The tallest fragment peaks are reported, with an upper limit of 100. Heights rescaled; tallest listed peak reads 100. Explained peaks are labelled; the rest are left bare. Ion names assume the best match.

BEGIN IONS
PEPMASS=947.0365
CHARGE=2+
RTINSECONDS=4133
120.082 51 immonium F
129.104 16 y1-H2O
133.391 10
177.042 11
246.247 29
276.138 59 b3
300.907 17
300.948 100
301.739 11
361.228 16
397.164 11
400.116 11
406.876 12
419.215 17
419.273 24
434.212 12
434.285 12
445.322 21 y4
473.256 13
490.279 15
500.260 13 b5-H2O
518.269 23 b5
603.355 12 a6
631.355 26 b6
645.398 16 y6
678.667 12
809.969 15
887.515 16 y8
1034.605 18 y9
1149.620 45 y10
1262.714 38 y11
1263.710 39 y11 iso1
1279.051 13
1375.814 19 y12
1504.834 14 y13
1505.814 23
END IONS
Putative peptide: AGFIELLDFLEAEGIKK
Est. probability: 99%
Other possibilities: n/a
Modifications: none
Formula: C89H141N19O26
Precursor mass error: +15.3 ppm
Intensity explained: 53%
Bonds covered: 9 of 16
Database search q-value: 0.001
Protein's organism: Carnobacterium maltaromaticum
Observed mass: 1892.058 Da

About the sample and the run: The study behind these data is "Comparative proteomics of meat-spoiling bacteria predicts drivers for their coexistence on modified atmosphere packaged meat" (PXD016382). Experimental condition: material: bacterial cells; medium: meat simulation medium; time: exponential growth phase. The proteins underwent trypsin digestion. Recorded with HCD fragmentation (instrument: Q Exactive HF-X).